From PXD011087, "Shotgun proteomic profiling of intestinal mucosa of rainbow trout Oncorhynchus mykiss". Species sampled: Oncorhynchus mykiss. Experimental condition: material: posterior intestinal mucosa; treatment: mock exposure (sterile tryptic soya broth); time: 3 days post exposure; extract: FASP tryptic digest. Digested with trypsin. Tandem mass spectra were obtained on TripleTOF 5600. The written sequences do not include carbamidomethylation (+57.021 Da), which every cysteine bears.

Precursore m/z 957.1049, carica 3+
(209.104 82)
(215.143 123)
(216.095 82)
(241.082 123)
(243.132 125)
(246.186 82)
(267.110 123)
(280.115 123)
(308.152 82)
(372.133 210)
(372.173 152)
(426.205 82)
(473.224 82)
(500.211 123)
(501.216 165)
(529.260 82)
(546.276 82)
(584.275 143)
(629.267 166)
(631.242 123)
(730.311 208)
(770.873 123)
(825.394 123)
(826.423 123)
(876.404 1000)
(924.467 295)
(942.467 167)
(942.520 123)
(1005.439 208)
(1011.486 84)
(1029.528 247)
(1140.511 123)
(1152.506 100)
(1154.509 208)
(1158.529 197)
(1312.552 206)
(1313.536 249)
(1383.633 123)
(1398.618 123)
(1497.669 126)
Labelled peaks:
y7	876.404
b8-H2O	924.467
int. PCN	372.133
y8	1005.439
y10	1312.552
b10	1158.529
b8	942.467
b5	629.267
b4	501.216
b3	372.173
int. EI	243.132
int. HE	267.110
b14-NH3++	770.873
b7-H2O	825.394
b10-H2O	1140.511
y9	1152.506
b9-H2O	1011.486
y2	246.186
Rank 1: AYHEQLTVSEITNACFEPCNQMVK - 0.90
Mods: only the fixed ones | Chemical formula: C122H189N33O41S3 | Precursor neutral mass: 2868.293 Da